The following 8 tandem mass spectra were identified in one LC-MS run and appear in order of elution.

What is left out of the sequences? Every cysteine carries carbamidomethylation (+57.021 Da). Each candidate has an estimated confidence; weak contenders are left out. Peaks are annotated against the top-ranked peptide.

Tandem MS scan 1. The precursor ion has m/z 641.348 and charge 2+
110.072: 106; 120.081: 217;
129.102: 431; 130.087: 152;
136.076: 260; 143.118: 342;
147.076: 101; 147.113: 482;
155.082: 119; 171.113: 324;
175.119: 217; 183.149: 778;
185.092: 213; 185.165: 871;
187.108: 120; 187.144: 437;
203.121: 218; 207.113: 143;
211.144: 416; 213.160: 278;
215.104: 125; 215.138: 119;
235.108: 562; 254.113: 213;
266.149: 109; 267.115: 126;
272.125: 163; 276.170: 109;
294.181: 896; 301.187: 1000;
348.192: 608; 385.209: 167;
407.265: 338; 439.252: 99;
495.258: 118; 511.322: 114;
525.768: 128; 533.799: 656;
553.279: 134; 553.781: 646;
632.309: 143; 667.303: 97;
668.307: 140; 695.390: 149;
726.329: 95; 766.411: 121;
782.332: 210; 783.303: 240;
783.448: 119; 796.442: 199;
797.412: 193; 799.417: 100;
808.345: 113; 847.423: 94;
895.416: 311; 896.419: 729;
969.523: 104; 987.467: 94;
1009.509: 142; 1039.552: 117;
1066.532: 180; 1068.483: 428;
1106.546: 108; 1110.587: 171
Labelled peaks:
- y1 +K, 147.113
- y3 +PG, 301.187
- y5 +PI, 511.322
- y8 +NSA, 783.448
- y10 +SV, 969.523
- y11++ +P, 533.799
- b2 +VD, 215.104
- y1-H2O, 129.102
- y1-NH3, 130.087
- y8-NH3, 766.411
- a2, 187.108
Call: VDPSVNSAPIPGK as its M+1 isotope, 0.99

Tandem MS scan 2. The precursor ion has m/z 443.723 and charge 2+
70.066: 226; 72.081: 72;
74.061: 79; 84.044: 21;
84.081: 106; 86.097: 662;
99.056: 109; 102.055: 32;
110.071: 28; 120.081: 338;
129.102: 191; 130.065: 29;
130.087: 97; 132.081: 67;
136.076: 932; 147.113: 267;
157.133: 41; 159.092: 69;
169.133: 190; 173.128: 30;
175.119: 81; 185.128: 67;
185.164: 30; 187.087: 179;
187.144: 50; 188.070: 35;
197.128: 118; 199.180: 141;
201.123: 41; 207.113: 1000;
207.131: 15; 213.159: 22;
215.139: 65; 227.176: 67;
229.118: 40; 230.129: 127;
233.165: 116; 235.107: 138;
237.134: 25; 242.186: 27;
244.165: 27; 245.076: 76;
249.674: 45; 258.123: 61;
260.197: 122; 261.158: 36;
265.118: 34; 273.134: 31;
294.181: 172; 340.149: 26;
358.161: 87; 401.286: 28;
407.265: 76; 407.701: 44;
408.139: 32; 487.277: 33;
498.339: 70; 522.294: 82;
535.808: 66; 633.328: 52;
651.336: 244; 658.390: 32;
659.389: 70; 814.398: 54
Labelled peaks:
- y1 +K, 147.113
- y2 +F, 294.181
- y3 +L, 407.265
- y4 +D, 522.294
- y5 +E, 651.336
- y6 +Y, 814.398
- y6++, 407.701
- b2 +AY, 235.107
- y1-H2O, 129.102
- y1-NH3, 130.087
- y5-H2O, 633.328
- a2, 207.113
- int. DL-CO, 201.123
- int. DL, 229.118
- int. LF-CO, 233.165
- int. ED, 245.076
- int. LF, 261.158
- int. EDL-H2O, 340.149
- int. EDL, 358.161
- int. YED, 408.139
- imm(E-H2O), 84.044
- imm(K-NH3), 84.081
- imm(L/I), 86.097
- imm(E), 102.055
- imm(F), 120.081
- imm(Y), 136.076
Call: AYEDLFK as its M+1 isotope, 0.99

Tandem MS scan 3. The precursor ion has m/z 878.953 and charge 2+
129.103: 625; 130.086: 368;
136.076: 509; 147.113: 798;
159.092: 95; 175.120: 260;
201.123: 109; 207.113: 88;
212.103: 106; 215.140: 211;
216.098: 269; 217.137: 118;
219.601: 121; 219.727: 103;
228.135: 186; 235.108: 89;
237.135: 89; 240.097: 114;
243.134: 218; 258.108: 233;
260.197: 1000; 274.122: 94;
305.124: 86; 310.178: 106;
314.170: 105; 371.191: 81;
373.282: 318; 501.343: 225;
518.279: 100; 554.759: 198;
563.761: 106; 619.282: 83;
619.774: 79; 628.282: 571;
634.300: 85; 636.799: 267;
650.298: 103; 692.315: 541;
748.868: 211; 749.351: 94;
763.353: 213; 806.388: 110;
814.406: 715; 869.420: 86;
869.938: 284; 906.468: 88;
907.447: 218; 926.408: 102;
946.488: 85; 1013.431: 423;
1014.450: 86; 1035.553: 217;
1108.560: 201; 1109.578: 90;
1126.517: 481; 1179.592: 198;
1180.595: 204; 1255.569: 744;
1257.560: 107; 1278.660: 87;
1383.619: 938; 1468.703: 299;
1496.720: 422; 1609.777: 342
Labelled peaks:
- y1 +K, 147.113
- y2 +L, 260.197
- y3 +I, 373.282
- y4 +Q, 501.343
- b2 +SQ, 216.098
- b5 +FRD, 634.300
- b7 +EY, 926.408
- b8 +S, 1013.431
- b9 +L, 1126.517
- b9++, 563.761
- b10 +E, 1255.569
- b10++, 628.282
- b11 +Q, 1383.619
- b11++, 692.315
- b12 +I, 1496.720
- b12++, 748.868
- b13 +L, 1609.777
- y1-H2O, 129.103
- y1-NH3, 130.086
- b9-H2O++, 554.759
- b10-H2O++, 619.282
- b10-NH3++, 619.774
- a12, 1468.703
- p-NH3++, 869.938
- int. SL, 201.123
- int. LE-CO, 215.140
- int. EQ-H2O, 240.097
- int. LE, 243.134
- int. EQ, 258.108
- int. LEQ, 371.191
- imm(Y), 136.076
Call: SQFRDEYSLEQILK as its M+1 isotope, 0.99

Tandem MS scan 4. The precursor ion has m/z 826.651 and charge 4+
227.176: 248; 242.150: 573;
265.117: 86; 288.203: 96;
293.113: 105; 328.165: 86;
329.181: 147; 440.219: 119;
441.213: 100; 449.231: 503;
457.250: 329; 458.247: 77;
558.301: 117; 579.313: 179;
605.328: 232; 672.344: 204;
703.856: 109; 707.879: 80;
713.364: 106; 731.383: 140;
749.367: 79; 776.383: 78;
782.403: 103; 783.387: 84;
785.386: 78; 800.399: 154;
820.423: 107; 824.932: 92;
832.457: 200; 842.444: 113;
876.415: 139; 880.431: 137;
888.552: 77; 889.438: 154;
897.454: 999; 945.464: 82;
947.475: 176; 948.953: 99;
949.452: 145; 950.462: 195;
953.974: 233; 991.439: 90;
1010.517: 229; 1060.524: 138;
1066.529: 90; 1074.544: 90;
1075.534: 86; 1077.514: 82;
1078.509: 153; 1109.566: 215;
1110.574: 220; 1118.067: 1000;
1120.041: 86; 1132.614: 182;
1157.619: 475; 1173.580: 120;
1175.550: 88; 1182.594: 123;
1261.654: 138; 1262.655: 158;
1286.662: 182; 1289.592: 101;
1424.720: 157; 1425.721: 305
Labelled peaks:
- y4, 457.250
- y5 +T, 558.301
- y6 +N, 672.344
- y7 +Q, 800.399
- y8 +P, 897.454
- y8++, 449.231
- y9 +Y, 1060.524
- y10 +D, 1175.550
- y11 +N, 1289.592
- b13++, 703.856
- b14++ +Y, 785.386
- y4-NH3, 440.219
- y7-H2O, 782.403
- y7-NH3, 783.387
- y8-NH3, 880.431
- b3-H2O, 328.165
- b14-H2O++, 776.383
- int. PQNT, 441.213
Call: LTMPNIQLEHAGTYLCVANDYPQNTPNAR as its M+2 isotope, 0.90

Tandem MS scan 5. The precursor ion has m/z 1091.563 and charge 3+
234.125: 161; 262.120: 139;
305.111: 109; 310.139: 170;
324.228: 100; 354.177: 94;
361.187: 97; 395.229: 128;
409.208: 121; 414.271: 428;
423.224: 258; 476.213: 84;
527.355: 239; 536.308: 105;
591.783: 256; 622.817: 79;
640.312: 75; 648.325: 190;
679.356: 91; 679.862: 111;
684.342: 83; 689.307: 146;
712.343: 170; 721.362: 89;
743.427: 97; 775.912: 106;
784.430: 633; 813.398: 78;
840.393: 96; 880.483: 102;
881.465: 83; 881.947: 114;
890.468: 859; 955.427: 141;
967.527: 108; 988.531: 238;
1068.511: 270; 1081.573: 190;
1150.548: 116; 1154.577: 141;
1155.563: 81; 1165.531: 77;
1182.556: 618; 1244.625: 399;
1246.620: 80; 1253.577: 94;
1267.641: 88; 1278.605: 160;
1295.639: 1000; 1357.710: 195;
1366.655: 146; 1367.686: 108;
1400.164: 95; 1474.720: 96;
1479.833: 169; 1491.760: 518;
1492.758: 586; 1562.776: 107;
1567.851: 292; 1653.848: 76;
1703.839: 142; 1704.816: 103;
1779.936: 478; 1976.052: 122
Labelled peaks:
- y4, 414.271
- y5 +L, 527.355
- y7 +TD, 743.427
- y8 +H, 880.483
- y9 +S, 967.527
- y10 +N, 1081.573
- y11 +Y, 1244.625
- y11++, 622.817
- y12 +I, 1357.710
- y12++, 679.356
- y14 +PI, 1567.851
- y14++, 784.430
- y16 +PD, 1779.936
- y16++, 890.468
- y18 +PV, 1976.052
- y18++, 988.531
- b2 +NF, 262.120
- b3 +V, 361.187
- b4 +D, 476.213
- b6 +VH, 712.343
- b7 +Q, 840.393
- b8 +D, 955.427
- b9 +L, 1068.511
- b10 +N, 1182.556
- b10++, 591.783
- b11 +I, 1295.639
- b11++, 648.325
- b13 +PV, 1491.760
- b15 +PD, 1703.839
- b28++, 1562.776
- y14-NH3++, 775.912
- y16-H2O++, 881.465
- y16-NH3++, 881.947
- b10-NH3, 1165.531
- b11-NH3, 1278.605
- b13-NH3, 1474.720
- a2, 234.125
- a6, 684.342
- a11, 1267.641
- int. PDP, 310.139
- int. PII, 324.228
- int. PVPD, 409.208
- int. PDPI, 423.224
- int. PDPII, 536.308
- y12++ isotope, 679.862
- b13 isotope, 1492.758
Call: NFVDVHQDLNIPVPDPIIYNSHTDLPVAK as its M+2 isotope, 0.99

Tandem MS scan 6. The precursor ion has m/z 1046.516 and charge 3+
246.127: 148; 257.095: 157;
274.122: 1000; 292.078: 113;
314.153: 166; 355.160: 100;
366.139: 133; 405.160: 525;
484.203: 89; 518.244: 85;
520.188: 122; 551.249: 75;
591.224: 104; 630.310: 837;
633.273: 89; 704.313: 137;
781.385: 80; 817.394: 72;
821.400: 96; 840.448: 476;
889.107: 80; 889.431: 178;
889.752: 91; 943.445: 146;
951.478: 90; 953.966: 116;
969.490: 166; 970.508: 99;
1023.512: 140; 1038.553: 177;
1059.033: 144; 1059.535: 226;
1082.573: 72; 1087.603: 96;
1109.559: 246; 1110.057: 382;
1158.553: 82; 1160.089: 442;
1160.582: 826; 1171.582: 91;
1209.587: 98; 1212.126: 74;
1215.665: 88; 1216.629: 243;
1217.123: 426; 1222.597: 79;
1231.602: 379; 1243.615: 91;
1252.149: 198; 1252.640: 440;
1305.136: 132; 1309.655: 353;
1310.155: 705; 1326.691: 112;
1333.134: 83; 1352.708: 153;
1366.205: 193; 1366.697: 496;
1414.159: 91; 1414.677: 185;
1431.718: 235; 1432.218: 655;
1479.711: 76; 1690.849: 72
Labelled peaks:
- y5, 630.310
- y7 +PL, 840.448
- y8 +E, 969.490
- y9 +I, 1082.573
- y11 +PF, 1326.691
- y17++, 1023.512
- y18++ +A, 1059.033
- y19++ +T, 1109.559
- y20++ +T, 1160.089
- y21++ +L, 1216.629
- y22++ +A, 1252.149
- y23++ +D, 1309.655
- y24++ +L, 1366.205
- y25++ +M, 1431.718
- b2 +LC, 274.122
- b3 +M, 405.160
- b4 +L, 518.244
- b5 +D, 633.273
- b6 +A, 704.313
- b7 +L, 817.394
- b17++, 953.966
- y8-H2O, 951.478
- y22-NH3++, 1243.615
- a2, 246.127
- int. CM, 292.078
- int. PQE, 355.160
- int. PQEE, 484.203
- int. CMLD, 520.188
- y18++ isotope, 1059.535
- y19++ isotope, 1110.057
- y20++ isotope, 1160.582
- y21++ isotope, 1217.123
- y22++ isotope, 1252.640
- y23++ isotope, 1310.155
- y24++ isotope, 1366.697
- y25++ isotope, 1432.218
Call: LCMLDALTTASERPYSPFIEPLPQEEK as its M+2 isotope, 0.99

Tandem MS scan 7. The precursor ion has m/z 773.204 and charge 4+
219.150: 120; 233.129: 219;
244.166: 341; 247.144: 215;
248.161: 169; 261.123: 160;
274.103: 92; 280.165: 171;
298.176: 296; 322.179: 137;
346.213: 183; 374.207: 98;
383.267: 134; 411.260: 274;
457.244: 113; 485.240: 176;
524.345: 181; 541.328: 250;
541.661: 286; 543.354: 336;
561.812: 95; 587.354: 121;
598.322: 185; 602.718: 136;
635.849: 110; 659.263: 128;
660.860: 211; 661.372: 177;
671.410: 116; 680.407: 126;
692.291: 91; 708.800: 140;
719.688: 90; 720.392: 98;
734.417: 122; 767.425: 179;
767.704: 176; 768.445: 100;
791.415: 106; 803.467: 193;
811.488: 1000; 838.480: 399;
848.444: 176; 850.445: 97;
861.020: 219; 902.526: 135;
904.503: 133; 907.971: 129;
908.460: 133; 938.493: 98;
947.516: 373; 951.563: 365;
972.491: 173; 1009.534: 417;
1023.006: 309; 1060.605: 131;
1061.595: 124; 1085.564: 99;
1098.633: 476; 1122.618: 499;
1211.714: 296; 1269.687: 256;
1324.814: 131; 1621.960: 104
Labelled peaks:
- y2 +TK, 248.161
- y5 +PVV, 543.354
- y6 +H, 680.407
- y8 +AS, 838.480
- y8+++, 280.165
- y9 +L, 951.563
- y10 +F, 1098.633
- y11 +L, 1211.714
- y12 +L, 1324.814
- y15 +PSL, 1621.960
- y15++, 811.488
- y15+++, 541.328
- y16++ +V, 861.020
- b9, 1009.534
- b10 +L, 1122.618
- b10++, 561.812
- b11 +F, 1269.687
- b13++ +VV, 734.417
- b19-H2O++, 1060.605
- a3, 244.166
- p-H2O++++, 768.445
- int. FV-CO, 219.150
- int. FV, 247.144
- int. PSL, 298.176
- int. FVV, 346.213
- int. PSLL, 411.260
- int. PSLLL, 524.345
- int. PSLLLF, 671.410
- y15+++ isotope, 541.661
Call: ALSTYKPTFLFVVPSLLLFLASHPVVTK as its M+1 isotope, 0.90

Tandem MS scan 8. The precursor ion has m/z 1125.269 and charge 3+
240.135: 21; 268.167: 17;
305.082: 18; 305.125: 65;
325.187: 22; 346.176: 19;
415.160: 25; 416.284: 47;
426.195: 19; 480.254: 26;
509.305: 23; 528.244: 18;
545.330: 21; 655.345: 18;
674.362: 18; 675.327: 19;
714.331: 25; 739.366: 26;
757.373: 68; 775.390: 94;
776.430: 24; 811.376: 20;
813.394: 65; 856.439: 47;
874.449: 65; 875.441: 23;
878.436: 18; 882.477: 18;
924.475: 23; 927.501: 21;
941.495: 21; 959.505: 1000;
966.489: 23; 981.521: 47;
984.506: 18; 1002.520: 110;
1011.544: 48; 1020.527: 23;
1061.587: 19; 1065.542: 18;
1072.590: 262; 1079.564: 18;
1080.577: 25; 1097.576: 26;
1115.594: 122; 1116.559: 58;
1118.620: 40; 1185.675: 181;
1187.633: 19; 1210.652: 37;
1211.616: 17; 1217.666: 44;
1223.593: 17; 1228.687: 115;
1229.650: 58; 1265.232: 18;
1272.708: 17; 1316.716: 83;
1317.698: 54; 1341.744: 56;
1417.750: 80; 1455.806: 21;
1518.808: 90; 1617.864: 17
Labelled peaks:
- y4, 416.284
- y5 +E, 545.330
- y6 +E, 674.362
- y9 +PST, 959.505
- y9++, 480.254
- y10 +L, 1072.590
- y11 +L, 1185.675
- y12 +M, 1316.716
- y13 +T, 1417.750
- y14 +T, 1518.808
- y15 +V, 1617.864
- b8, 775.390
- b9 +V, 874.449
- b10 +Q, 1002.520
- b11 +L, 1115.594
- b12 +L, 1228.687
- b13 +L, 1341.744
- b14 +N, 1455.806
- y9-H2O, 941.495
- b8-H2O, 757.373
- b9-H2O, 856.439
- b10-H2O, 984.506
- b11-H2O, 1097.576
- b12-H2O, 1210.652
- int. NGQD, 415.160
Call: ISTGETSVVQLLLNGQDVTTMLLPSTEEGLVK as its M+1 isotope, 0.98

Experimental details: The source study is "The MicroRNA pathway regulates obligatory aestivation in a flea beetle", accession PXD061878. Species sampled: Psylliodes chrysocephalus. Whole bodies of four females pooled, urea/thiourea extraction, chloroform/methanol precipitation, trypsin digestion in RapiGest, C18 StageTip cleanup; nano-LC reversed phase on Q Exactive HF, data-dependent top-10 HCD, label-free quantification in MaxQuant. Recorded for this sample: material: whole body, adult females (pool of 4). Peptides were produced with trypsin as the protease. Fragmentation type: HCD.